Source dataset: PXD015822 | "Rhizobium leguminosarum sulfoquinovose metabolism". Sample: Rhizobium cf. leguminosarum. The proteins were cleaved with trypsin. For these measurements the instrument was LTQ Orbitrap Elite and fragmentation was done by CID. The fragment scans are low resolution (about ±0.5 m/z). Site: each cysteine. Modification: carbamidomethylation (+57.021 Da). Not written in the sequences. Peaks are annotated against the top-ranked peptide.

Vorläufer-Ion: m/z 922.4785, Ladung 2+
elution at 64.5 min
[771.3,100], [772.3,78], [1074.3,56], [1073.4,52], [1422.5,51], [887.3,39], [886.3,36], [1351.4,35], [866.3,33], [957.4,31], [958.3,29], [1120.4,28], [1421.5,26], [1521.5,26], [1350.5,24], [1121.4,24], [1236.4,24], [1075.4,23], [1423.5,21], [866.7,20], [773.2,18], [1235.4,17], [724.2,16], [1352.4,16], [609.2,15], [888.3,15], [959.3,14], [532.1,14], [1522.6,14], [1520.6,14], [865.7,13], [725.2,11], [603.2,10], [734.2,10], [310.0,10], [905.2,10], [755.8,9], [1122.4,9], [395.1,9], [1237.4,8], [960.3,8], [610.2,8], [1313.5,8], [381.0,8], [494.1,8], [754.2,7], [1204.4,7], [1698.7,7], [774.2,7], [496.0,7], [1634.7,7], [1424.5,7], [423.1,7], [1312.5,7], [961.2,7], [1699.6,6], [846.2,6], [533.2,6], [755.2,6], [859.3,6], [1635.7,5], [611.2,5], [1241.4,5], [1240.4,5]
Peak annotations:
395.1  a(4)
423.1  b(4)
494.1  b(5)
532.1  y(6)
533.2  y(6)+i
603.2  y(7)
609.2  b(6)
610.2  b(6)+i
724.2  b(7)
754.2  y(9)-NH3
771.3  y(9)
859.3  a(8)
866.3  y(18)²⁺
886.3  y(10)
887.3  b(8)
888.3  b(8)+i
957.4  y(11)
1073.4  b(10)
1120.4  y(12)
1121.4  y(12)+i
1235.4  y(13)
1241.4  b(12)
1312.5  b(13)
1350.5  y(14)
1351.4  b(14)-H2O
1352.4  b(14)-H2O+i
1421.5  y(15)
1520.6  y(16)
Interpretation: IPIVADDYADPAAGTGAVK
Confidence: 0.99
Precursor mass error: +3.3 ppm
Share of listed intensity explained: 52%
Bond coverage: 11 of 18
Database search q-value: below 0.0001
Precursor neutral mass: 1842.942 Da
Order not fixed by the main ion series: P2-I3, P11-A12, G14-K19